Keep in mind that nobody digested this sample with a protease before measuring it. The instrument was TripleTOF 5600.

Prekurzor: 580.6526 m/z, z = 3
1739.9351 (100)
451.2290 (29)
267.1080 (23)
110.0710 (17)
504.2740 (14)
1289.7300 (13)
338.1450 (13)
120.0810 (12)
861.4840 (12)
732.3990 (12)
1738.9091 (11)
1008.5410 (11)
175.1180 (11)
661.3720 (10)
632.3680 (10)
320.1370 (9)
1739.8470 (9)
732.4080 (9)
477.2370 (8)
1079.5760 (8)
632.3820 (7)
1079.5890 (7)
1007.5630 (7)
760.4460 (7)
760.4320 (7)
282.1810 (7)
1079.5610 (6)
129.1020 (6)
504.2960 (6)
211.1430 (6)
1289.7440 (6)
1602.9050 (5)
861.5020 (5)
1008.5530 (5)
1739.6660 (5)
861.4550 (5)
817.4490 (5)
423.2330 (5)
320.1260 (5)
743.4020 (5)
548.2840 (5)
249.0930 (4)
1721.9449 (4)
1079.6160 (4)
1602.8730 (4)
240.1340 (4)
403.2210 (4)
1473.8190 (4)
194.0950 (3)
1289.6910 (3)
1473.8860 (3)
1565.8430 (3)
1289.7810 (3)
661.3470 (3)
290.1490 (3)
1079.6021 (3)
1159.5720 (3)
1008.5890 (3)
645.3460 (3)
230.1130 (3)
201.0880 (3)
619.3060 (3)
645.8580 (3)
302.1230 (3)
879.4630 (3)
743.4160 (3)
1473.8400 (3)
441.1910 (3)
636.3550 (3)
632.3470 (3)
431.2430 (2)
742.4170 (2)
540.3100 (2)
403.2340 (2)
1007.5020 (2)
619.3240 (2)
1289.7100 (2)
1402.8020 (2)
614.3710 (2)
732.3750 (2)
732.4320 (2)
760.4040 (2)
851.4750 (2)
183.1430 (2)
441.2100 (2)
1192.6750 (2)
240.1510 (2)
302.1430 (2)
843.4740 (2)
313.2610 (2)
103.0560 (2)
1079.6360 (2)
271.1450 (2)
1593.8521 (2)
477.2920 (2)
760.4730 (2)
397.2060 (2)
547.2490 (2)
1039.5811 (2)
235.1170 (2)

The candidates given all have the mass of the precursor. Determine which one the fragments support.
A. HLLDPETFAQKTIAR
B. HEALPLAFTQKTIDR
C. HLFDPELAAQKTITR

Option B. Matched b and y ions by option: 5 for A, 25 for B and 4 for C.

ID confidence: very high, 99%
Ion assignments: p 1739.94, b4 451.23, b2 267.11, Imm-H 110.07, y4 504.27, y11 1289.73, b3 338.15, Imm-F 120.08, y7 861.48, y1 175.12, b6 661.37, y5 632.37, b3-H2O 320.14, b7 732.41, y9 1079.59, y6 760.43, internal-ALP 282.18, internal-LP 211.14, y8 1008.55, b8-H2O 861.46, a4 423.23, y6-NH3 743.40, b5 548.28, b2-H2O 249.09, y14 1602.87, b14 1565.84, y2 290.15, y11^2 645.35, internal-TQ 230.11, internal-EA 201.09, y11^2 isotope 645.86, b8 879.46, y13 1473.84, y11-H2O^2 636.36, y7^2 431.24, y6-H2O 742.42, y9^2 540.31, y3 403.23, y12 1402.80, y5-H2O 614.37, a8 851.48, y10 1192.68, y7-H2O 843.47